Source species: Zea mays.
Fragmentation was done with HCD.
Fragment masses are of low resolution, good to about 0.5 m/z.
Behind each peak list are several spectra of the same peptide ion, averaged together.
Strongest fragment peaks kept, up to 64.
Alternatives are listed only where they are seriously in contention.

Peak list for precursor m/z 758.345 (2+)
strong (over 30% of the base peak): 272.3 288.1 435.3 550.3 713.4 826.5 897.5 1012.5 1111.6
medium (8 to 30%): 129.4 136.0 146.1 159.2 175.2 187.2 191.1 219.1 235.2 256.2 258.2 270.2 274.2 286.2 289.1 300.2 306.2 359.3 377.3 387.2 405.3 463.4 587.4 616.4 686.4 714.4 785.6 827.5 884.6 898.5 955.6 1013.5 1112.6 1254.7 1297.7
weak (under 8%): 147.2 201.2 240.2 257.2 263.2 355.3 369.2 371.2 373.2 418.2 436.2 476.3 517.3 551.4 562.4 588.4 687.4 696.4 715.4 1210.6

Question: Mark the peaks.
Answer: y1 (147.2); y3 (435.3); y4 (550.3); y5 (713.4); y6 (826.5); y7 (897.5); y8 (1012.5); y9 (1111.6); y10 (1210.6); y11 (1297.7); b2 (219.1); b3 (306.2); b4 (405.3); y2-NH3 (258.2); y3-NH3 (418.2); y5-NH3 (696.4); b2-H2O (201.2); b3-H2O (288.1); b4-H2O (387.2); b8-H2O (785.6); a2 (191.1); a4 (377.3); a5 (476.3); y3 M+1 (436.2); y4 M+1 (551.4); y5 M+1 (714.4); y6 M+1 (827.5); y7 M+1 (898.5); y8 M+1 (1013.5); y9 M+1 (1112.6)

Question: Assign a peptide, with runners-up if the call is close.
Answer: MSSVVDALYDC(+57.02)QK 0.99

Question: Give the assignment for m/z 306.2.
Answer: The peak at m/z 306.2 is the ion b3, which here means the first 3 residues (MSS), charge 1+.